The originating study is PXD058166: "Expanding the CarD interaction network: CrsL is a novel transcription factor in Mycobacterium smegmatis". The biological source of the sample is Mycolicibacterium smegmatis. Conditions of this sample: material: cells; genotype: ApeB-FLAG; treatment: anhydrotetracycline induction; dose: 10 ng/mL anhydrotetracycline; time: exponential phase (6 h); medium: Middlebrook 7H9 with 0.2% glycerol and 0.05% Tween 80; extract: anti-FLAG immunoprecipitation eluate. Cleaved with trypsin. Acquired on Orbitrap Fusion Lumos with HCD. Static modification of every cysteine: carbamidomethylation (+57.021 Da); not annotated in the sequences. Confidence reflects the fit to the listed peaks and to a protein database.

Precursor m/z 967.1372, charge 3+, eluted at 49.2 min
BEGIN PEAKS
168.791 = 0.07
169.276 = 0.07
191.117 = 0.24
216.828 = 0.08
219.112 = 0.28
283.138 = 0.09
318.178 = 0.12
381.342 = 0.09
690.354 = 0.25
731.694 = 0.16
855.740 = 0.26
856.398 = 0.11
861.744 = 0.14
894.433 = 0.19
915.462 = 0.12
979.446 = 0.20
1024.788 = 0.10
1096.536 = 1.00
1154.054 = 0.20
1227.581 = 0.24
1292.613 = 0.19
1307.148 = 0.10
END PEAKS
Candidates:
1) AFVQFDPEHTVARPLPDSSDWEVTR (probable)
Theoretical neutral mass: 2898.3937 Da
Protein's organism: Mycolicibacterium smegmatis
Stretches of unproven order: A1-F2, P7-D17, S18-D20, W21-R25
Matched peaks:
690.354 y5
979.446 y8
1096.536 y19++
1154.054 y20++
1227.581 y21++
894.433 y23+++
219.112 b2
318.178 b3
191.117 a2